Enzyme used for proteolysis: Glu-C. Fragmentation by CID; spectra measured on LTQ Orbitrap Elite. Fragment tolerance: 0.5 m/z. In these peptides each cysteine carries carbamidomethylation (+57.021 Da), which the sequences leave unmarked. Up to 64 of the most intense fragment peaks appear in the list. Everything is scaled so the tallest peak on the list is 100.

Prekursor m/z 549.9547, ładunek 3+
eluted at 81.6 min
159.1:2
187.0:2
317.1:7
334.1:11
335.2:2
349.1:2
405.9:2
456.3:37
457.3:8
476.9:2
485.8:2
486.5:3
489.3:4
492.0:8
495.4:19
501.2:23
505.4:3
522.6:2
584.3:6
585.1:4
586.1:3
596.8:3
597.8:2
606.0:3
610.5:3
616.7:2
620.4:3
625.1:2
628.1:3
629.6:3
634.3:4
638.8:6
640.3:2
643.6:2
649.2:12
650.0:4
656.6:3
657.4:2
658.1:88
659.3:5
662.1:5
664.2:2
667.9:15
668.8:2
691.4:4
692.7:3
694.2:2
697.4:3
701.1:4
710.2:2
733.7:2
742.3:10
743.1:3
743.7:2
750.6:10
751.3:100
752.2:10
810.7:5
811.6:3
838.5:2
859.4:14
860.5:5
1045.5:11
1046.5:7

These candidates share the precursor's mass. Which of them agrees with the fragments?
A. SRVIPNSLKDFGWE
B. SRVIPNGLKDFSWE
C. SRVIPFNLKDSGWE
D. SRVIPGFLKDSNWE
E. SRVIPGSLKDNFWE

E

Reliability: 99%
Assigned peaks: 751.3 (b13^2+), 658.1 (b12^2+), 456.3 (b4), 501.2 (b13^3+), 495.4 (b13-H2O^3+ or b13-NH3^3+), 649.2 (b12-H2O^2+), 334.1 (y2), 742.3 (b13-H2O^2+ or b13-NH3^2+), 457.3 (b4 isotope), 584.3 (b11^2+), 810.7 (b8), 697.4 (b7), 811.6 (b8 isotope), 610.5 (b6), 596.8 (y10^2+), 405.9 (b8^2+), 838.5 (y6)